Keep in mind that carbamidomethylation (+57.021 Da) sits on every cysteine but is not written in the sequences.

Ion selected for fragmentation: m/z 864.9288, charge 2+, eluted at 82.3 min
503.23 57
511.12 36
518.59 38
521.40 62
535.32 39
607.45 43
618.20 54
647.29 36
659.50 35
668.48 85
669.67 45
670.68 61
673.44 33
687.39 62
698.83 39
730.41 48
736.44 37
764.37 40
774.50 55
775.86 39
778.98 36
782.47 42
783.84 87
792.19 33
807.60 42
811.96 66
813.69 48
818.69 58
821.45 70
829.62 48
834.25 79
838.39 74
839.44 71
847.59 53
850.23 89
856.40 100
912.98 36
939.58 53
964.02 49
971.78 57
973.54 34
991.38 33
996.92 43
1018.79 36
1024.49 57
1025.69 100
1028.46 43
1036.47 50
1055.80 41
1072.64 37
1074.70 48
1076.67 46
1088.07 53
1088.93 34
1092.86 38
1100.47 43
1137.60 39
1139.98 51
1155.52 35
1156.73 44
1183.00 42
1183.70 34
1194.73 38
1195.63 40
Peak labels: 1024.49 is y10; 1137.60 is y11 +I; 1194.73 is y12 +G; 535.32 is b5
Possible identities:
1. QASTFGISGDVTVDFGK (confidence 90%)
Monoisotopic mass: 1727.8366 Da
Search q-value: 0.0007
Precursor neutral mass: 1727.843 Da
Residues whose order the peaks leave open: Q1-F5, S8-K17

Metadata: The sample was obtained from Cutibacterium granulosum DSM 20700. Peptides were produced with trypsin as the protease. Fragmentation by CID; spectra measured on Orbitrap Fusion Lumos. Fragment masses are of low resolution, good to about 0.5 m/z.